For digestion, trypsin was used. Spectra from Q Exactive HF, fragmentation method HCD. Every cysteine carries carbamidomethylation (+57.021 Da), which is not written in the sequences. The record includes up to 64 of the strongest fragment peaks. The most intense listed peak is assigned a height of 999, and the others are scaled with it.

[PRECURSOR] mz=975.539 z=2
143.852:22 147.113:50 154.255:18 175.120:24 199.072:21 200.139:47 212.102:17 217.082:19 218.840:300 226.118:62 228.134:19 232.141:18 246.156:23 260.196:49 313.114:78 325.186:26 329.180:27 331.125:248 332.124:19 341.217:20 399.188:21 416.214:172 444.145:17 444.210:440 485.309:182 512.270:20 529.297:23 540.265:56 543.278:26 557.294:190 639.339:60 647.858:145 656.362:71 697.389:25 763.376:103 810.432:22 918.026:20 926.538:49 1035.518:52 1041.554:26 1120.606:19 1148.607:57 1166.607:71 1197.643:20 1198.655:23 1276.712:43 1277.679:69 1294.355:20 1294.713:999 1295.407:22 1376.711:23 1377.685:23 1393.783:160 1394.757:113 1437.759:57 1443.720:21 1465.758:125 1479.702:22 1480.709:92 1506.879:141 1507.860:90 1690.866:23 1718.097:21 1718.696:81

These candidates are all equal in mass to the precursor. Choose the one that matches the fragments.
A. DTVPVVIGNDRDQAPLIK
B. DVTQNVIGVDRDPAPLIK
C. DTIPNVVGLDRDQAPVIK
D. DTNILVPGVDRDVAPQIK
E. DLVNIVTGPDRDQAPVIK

Answer: D

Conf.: 99%
Marked peaks:
y_1 147.113
b_2-18 199.072
internal NI-28 200.139
b_2 217.082
internal PQ 226.118
internal NI 228.134
y_2 260.196
b_3-18 313.114
internal TNI 329.180
b_3 331.125
internal NIL 341.217
a_4 416.214
b_4 444.210
y_4 485.309
a_5 529.297
b_5-17 540.265
b_5 557.294
b_6-17 639.339
y_12^2+ 647.858
b_6 656.362
y_13^2+ 697.389
b_8 810.432
y_17^2+ 918.026
y_8 926.538
y_9 1041.554
y_11 1197.643
y_11 isotope 1198.655
y_12-18 1276.712
y_12-17 1277.679
y_12 1294.713
b_13-18 1376.711
b_13-17 1377.685
y_13 1393.783
a_14 1437.759
b_14 1465.758
y_14 1506.879
b_16 1690.866